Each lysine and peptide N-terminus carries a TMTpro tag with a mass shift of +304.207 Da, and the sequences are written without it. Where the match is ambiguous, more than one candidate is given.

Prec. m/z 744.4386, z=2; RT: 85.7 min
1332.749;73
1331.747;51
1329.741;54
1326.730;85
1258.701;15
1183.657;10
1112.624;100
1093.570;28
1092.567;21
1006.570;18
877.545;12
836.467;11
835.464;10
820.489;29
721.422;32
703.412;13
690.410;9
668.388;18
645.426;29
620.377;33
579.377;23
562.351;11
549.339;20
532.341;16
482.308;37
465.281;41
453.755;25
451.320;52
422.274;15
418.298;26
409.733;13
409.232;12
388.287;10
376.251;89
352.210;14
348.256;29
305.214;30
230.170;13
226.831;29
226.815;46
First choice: APFTVWPPLR
Reliability: 99%
PTMs: only the fixed ones
Chemical formula: C67[13C]7H111N15[15N]2O15
Calculated mass: 1486.8621 Da
Error: +0.4 ppm
Matched intensity: 39%
Bond coverage: 5 of 9
Protein's organism: Bdellovibrio bacteriovorus
Neutral mass: 1486.863 Da
Peaks accounted for:
y4: 482.308
y5: 668.388
y9: 1112.624
b1: 376.251
b3: 620.377
b4: 721.422
b5: 820.489
b6: 1006.570
y4-NH3: 465.281
b4-H2O: 703.412
a1: 348.256
tag ion: 305.214

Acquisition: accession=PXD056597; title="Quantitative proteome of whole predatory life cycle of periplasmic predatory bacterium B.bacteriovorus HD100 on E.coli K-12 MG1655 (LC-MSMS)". Organism(s): Bdellovibrio bacteriovorus HD100. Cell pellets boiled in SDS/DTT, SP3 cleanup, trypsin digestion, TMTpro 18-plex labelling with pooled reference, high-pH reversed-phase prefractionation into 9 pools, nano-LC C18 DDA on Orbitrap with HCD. Experimental condition: strain: HD100 and K-12 MG1655; material: cell pellet; genotype: wild type; medium: Ca/HEPES buffer. Enzyme used for proteolysis: trypsin. The spectra were recorded on Orbitrap Fusion Lumos.